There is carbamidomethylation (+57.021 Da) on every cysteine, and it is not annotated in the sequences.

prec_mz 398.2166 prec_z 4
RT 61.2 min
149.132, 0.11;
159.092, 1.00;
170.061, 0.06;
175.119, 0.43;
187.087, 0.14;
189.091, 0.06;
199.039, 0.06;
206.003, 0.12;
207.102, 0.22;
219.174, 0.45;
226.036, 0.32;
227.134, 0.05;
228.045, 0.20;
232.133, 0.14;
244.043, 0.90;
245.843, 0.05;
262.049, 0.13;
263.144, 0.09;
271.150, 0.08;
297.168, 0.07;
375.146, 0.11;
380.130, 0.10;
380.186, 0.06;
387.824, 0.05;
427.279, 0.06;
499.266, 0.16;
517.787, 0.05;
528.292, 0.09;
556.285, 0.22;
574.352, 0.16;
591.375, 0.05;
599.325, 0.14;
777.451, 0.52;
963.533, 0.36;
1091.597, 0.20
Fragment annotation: 175.119 is y1 +R; 591.375 is y4 +FLR; 777.451 is y5 +W; 963.533 is y6 +W; 517.787 is y7^2 +A; 1091.597 is y8 +G; 271.150 is b3 +GGR; 499.266 is b5 +LD; 556.285 is b6 +G; 427.279 is y3-NH3; 574.352 is y4-NH3; 528.292 is a6; 159.092 is imm(W)
Peptide matches:
  GGRLDGAWWFLRR (confidence 99%)
Mods: none
Molecular formula: C74H108N24O16
Matched intensity: 48%
From protein: Tubulointerstitial nephritis antigen-like (TINAGL1, Q9GZM7)
Taxon: Homo sapiens
Measured neutral mass: 1588.837 Da

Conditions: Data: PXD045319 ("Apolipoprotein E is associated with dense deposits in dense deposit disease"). The analysed material came from Homo sapiens. Peptides were generated by digestion with trypsin.